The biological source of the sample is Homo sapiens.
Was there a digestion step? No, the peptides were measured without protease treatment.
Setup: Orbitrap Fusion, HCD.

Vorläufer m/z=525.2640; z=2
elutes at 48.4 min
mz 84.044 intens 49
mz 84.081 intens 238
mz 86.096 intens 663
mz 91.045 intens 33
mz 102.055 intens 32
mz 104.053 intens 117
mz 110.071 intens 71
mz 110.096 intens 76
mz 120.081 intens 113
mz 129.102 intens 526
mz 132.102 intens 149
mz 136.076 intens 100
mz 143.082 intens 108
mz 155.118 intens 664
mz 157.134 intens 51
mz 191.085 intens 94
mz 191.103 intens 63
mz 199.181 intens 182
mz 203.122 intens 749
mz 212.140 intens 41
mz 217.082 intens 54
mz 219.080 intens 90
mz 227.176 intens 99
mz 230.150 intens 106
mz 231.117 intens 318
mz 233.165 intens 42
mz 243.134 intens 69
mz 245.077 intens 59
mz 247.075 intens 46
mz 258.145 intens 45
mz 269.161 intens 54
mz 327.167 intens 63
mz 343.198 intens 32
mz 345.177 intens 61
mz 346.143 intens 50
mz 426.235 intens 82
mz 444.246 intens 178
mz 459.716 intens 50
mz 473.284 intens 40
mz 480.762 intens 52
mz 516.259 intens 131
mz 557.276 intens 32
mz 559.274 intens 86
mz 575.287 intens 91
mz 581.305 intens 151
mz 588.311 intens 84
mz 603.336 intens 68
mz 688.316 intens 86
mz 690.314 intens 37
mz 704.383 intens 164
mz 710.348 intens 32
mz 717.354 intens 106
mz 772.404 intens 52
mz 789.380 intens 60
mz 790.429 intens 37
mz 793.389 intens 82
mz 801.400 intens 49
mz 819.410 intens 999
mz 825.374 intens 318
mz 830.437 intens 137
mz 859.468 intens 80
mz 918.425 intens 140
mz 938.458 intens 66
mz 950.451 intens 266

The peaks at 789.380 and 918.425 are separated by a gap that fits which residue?
The spacing of 129.045 matches glutamate (E), whose residue mass is 129.043.

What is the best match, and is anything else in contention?
  VMDTKVDEL, 0.99

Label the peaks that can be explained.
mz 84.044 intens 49 E-H2O immonium
mz 84.081 intens 238 K-NH3 immonium
mz 86.096 intens 663 L/I immonium
mz 91.045 intens 33 unknown
mz 102.055 intens 32 E immonium
mz 104.053 intens 117 M immonium
mz 110.071 intens 71 unknown
mz 110.096 intens 76 unknown
mz 120.081 intens 113 unknown
mz 129.102 intens 526 unknown
mz 132.102 intens 149 y1
mz 136.076 intens 100 unknown
mz 143.082 intens 108 unknown
mz 155.118 intens 664 unknown
mz 157.134 intens 51 unknown
mz 191.085 intens 94 unknown
mz 191.103 intens 63 unknown
mz 199.181 intens 182 unknown
mz 203.122 intens 749 a2
mz 212.140 intens 41 internal TK-H2O
mz 217.082 intens 54 internal DT
mz 219.080 intens 90 unknown
mz 227.176 intens 99 unknown
mz 230.150 intens 106 internal TK
mz 231.117 intens 318 b2
mz 233.165 intens 42 unknown
mz 243.134 intens 69 y2-H2O
mz 245.077 intens 59 internal DE
mz 247.075 intens 46 internal MD
mz 258.145 intens 45 unknown
mz 269.161 intens 54 unknown
mz 327.167 intens 63 internal DTK-H2O
mz 343.198 intens 32 internal KVD
mz 345.177 intens 61 internal DTK
mz 346.143 intens 50 b3
mz 426.235 intens 82 unknown
mz 444.246 intens 178 internal DTKV
mz 459.716 intens 50 b8^2
mz 473.284 intens 40 unknown
mz 480.762 intens 52 unknown
mz 516.259 intens 131 precursor-H2O^2
mz 557.276 intens 32 b5-H2O
mz 559.274 intens 86 unknown
mz 575.287 intens 91 b5
mz 581.305 intens 151 unknown
mz 588.311 intens 84 unknown
mz 603.336 intens 68 y5
mz 688.316 intens 86 unknown
mz 690.314 intens 37 unknown
mz 704.383 intens 164 y6
mz 710.348 intens 32 unknown
mz 717.354 intens 106 unknown
mz 772.404 intens 52 unknown
mz 789.380 intens 60 b7
mz 790.429 intens 37 unknown
mz 793.389 intens 82 unknown
mz 801.400 intens 49 y7-H2O
mz 819.410 intens 999 y7
mz 825.374 intens 318 unknown
mz 830.437 intens 137 unknown
mz 859.468 intens 80 unknown
mz 918.425 intens 140 b8
mz 938.458 intens 66 unknown
mz 950.451 intens 266 y8
Likely interfering peptide: SMLEDVQRA (2+, m/z 524.76): b2 at 219.08, y4 at 473.28, y5 at 588.31, y6 at 717.35, y7 at 830.44